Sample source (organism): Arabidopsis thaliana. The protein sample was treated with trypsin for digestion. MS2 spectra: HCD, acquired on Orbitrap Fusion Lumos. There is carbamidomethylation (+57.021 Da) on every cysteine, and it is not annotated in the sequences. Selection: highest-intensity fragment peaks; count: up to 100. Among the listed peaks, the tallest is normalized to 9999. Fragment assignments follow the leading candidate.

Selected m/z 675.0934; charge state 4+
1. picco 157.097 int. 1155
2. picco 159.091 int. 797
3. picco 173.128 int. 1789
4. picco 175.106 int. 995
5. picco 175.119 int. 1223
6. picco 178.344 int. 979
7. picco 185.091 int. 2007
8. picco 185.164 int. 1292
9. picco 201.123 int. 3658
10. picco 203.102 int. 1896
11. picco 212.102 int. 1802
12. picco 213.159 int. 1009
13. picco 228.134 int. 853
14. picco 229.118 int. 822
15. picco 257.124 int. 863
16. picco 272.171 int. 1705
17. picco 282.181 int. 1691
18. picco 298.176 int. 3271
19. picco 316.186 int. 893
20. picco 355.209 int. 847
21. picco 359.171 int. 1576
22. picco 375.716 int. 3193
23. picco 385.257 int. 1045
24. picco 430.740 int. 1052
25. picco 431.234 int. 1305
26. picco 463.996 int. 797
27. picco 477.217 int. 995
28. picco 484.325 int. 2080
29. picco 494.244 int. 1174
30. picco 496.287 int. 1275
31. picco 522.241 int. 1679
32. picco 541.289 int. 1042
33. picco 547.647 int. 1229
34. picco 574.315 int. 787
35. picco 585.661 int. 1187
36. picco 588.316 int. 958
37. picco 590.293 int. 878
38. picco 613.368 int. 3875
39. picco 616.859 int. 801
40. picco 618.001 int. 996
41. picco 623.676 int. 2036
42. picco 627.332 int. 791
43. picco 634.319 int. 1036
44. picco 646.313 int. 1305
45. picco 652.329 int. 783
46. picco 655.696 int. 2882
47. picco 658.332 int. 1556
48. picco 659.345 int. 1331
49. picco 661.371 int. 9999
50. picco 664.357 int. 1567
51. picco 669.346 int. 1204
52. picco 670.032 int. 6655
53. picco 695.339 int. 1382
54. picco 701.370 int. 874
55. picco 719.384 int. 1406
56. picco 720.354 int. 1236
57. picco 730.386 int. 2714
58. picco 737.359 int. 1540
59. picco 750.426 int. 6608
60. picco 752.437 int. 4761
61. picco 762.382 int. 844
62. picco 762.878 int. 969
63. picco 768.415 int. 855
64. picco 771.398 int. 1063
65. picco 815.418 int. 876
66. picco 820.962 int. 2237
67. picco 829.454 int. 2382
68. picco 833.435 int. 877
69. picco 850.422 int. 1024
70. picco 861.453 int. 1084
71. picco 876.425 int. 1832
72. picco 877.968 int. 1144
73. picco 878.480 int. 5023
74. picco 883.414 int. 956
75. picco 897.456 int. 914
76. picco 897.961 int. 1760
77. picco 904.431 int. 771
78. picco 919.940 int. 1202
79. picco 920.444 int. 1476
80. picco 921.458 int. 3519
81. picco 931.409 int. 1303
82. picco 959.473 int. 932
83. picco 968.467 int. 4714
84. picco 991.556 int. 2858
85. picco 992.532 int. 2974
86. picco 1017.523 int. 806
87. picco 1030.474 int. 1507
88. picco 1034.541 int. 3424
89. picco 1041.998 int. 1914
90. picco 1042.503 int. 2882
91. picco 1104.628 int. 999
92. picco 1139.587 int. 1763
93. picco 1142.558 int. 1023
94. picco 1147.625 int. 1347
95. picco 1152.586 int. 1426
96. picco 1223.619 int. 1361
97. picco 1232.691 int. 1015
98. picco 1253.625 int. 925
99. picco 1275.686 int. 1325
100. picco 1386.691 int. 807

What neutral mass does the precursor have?
2696.344 Da. Working: subtract the proton mass 1.00728 from the m/z, then multiply by 4.

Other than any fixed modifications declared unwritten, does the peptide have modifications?
The answer is no.

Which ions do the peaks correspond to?
355.209 → y(3)
541.289 → y(4)
669.346 → y(5)
768.415 → y(6)
897.456 → y(7)
1152.586 → y(10)
1223.619 → y(11)
1386.691 → y(12)
762.382 → y(13) 2+
876.425 → y(15) 2+
919.940 → y(16) 2+
968.467 → y(17) 2+
1041.998 → y(18) 2+
203.102 → b(2)
316.186 → b(3)
850.422 → b(16) 2+
201.123 → y(2)-NH3
652.329 → y(5)-NH3
959.473 → y(17)-H2O 2+
185.091 → b(2)-H2O
298.176 → b(3)-H2O
175.106 → a(2)
159.091 → imm. W
762.878 → y(13) 2+ M+1
920.444 → y(16) 2+ M+1
1042.503 → y(18) 2+ M+1

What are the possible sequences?
TTIVSIFPSPMHYAGPTEVQWHAK
Estimated confidence: 99%
Other possibilities: n/a

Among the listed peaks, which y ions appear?
y3, y4, y5, y6, y7, y10, y11, y12, y13, y15, y16, y17 and y18.